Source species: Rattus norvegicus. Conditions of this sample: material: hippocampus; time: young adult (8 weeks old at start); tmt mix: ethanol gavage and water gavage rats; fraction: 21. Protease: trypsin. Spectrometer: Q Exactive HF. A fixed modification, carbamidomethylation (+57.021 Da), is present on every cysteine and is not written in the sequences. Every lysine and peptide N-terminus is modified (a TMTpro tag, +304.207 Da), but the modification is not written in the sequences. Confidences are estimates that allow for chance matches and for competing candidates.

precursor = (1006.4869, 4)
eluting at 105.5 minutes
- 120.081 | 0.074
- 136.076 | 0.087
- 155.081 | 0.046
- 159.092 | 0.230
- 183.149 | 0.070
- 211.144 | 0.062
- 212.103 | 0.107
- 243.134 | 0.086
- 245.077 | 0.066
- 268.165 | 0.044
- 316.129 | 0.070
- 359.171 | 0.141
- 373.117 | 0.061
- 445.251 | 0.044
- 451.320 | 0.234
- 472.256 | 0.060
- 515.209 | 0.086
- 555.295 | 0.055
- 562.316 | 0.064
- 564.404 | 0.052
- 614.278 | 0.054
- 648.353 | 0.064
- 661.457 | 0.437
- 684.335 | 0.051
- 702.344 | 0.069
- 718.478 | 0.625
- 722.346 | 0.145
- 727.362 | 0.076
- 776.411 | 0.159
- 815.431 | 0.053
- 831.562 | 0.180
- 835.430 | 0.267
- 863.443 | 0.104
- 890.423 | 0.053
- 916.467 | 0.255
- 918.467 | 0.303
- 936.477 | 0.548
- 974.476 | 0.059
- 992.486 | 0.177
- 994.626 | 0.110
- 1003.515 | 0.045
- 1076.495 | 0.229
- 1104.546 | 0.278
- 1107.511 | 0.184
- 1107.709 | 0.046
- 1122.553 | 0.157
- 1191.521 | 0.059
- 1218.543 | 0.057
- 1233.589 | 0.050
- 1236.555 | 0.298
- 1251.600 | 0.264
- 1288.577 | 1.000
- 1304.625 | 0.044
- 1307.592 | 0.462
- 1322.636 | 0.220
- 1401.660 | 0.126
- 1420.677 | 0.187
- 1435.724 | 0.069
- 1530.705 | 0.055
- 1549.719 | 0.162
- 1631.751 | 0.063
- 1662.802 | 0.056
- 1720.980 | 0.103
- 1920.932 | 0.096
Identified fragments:
445.251: y4
916.467: y8
1076.495: y9 +C
1191.521: y10 +D
1288.577: y11 +P
1401.660: y12 +L
1530.705: y13 +E
1631.751: y14 +T
562.316: b2 +EQ
722.346: b3 +C
835.430: b4 +L
936.477: b5 +T
1122.553: b6 +W
1251.600: b7 +E
1322.636: b8 +A
1435.724: b9 +L
1920.932: b13
918.467: b5-H2O
1104.546: b6-H2O
1233.589: b7-H2O
1304.625: b8-H2O
183.149: internal LP-CO
211.144: internal LP
212.103: internal PN
243.134: internal LE
245.077: internal ED
316.129: internal WE
359.171: internal PNF
373.117: internal PDC
472.256: internal LPNF
702.344: internal PNFLTE
120.081: F immonium
159.092: W immonium
First choice: EQCLTWEALEDQLPNFLTELPDCPCTLAQAR
Match confidence: 99%
Monoisotopic mass: 4021.9185 Da; Explained intensity: 55%; Observed mass: 4021.918 Da